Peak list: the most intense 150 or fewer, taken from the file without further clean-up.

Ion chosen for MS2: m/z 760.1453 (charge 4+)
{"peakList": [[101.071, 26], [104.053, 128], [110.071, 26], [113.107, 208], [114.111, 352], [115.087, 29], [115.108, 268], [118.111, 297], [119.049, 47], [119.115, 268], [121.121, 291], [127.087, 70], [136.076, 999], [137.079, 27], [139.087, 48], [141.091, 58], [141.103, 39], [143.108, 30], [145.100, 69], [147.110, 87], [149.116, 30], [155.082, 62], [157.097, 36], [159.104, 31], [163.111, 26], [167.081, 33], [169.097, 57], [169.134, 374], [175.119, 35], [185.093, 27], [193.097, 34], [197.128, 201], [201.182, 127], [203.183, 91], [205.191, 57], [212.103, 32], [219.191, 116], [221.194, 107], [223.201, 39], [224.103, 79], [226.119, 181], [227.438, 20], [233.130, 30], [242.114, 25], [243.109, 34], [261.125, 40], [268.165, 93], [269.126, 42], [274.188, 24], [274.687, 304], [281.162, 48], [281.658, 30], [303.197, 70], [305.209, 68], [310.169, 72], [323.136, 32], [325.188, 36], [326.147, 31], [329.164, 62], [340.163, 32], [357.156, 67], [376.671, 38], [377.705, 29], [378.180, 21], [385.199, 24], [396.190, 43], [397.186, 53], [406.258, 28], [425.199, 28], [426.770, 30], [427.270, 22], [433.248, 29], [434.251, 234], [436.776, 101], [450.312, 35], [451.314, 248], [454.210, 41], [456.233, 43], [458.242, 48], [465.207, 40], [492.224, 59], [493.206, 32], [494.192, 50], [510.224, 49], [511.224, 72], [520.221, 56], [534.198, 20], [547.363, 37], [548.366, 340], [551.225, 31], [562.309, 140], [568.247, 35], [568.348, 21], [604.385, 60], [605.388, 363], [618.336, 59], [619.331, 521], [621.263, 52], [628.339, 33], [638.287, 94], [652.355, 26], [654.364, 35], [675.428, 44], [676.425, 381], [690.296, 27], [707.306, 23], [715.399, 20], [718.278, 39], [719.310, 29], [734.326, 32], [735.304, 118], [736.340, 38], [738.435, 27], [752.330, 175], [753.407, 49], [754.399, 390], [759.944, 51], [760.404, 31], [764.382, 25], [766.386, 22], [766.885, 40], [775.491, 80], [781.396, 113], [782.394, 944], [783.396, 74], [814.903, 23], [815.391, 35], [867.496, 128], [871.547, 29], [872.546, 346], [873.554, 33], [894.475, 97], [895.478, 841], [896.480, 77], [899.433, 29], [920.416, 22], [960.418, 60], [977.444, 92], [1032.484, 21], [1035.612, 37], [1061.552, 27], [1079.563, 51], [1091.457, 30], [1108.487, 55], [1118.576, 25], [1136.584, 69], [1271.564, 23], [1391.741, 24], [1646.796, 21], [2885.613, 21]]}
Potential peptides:
  (itraq8)-EQGYIPSGPGNQNPAGMYPVAGPK(itraq8) - 0.99
PTMs: an iTRAQ 8-plex tag on the N-terminus and an iTRAQ 8-plex tag on K24
Calculated mass: 3036.5589 Da
Precursor mass error: -2.2 ppm
Explained intensity: 71%
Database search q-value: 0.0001
Measured neutral mass: 3036.552 Da
Labelled peaks: 101.07 immonium Q; 104.05 immonium M; 113.11 tag reporter; 114.11 tag reporter; 115.11 tag reporter; 118.11 tag reporter; 119.12 tag reporter; 121.12 tag reporter; 127.09 int(GP-CO); 136.08 immonium Y; 137.08 immonium Y iso1; 155.08 int(GP); 157.10 int(PS-CO); 167.08 int(PS-H2O); 169.10 int(PA); 169.13 int(PV-CO); 185.09 int(PS); 197.13 int(PV); 212.10 int(NP); 224.10 int(PSG-H2O); 226.12 int(PAG); 242.11 int(PSG); 243.11 int(NQ); 268.17 int(PVA); 274.69 y2²⁺; 303.20 y3²⁺; 305.21 whole tag; 357.16 int(PAGM); 406.26 a1; 434.25 b1; 436.78 y6²⁺; 451.31 y1; 510.22 int(PSGPGN); 511.22 int(PGNQN); 520.22 int(PAGMY); 548.37 y2; 562.31 b2; 605.39 y3; 619.33 b3; 676.43 y4; 753.41 y12²⁺; 754.40 a4; 764.38 b4-H2O; 775.49 y5; 782.39 b4; 783.40 b4 iso1; 872.55 y6; 873.55 y6 iso1; 895.48 b5; 896.48 b5 iso1; 1035.61 y7; 1061.55 b7-H2O; 1079.56 b7; 1118.58 b8-H2O; 1136.58 b8; 1391.74 y11; 1646.80 b13

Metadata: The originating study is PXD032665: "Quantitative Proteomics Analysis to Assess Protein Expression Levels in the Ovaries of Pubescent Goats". The sample was prepared from Capra hircus. Recorded for this sample: strain: Anhui white goat; material: ovary; itraq mix: prepubertal and pubertal ovaries. Protein cleavage by trypsin. Note that the instrument was Q Exactive HF.